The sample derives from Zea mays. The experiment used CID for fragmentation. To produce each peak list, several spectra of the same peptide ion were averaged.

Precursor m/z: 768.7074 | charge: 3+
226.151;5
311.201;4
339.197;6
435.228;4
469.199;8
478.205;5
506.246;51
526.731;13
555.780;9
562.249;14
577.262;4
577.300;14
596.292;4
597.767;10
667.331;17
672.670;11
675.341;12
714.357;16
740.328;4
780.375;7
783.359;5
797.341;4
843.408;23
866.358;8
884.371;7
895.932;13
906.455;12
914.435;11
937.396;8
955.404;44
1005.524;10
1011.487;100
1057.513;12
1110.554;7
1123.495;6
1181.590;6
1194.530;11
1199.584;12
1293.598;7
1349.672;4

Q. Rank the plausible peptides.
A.
1. (ac)-MDPKPDASAPAAVPAEHAAYPR (0.99)

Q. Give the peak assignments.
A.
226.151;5 int PK
311.201;4 unknown
339.197;6 int PAAV
435.228;4 y3+
469.199;8 b9-H2O++
478.205;5 b9++
506.246;51 y9++
526.731;13 b10++
555.780;9 y10++
562.249;14 b11++
577.262;4 int PAEHAA
577.300;14 y5+
596.292;4 int PKPDAS
597.767;10 b12++
667.331;17 unknown
672.670;11 y20+++
675.341;12 y13++
714.357;16 y6+
740.328;4 unknown
780.375;7 unknown
783.359;5 unknown
797.341;4 b7+
843.408;23 unknown
866.358;8 b8-H2O+
884.371;7 b8+
895.932;13 y18++
906.455;12 unknown
914.435;11 y8+
937.396;8 b9-H2O+
955.404;44 b9+
1005.524;10 unknown
1011.487;100 y9+
1057.513;12 y21-NH3++
1110.554;7 y10+
1123.495;6 b11+
1181.590;6 y11+
1194.530;11 b12+
1199.584;12 unknown
1293.598;7 b13+
1349.672;4 y13+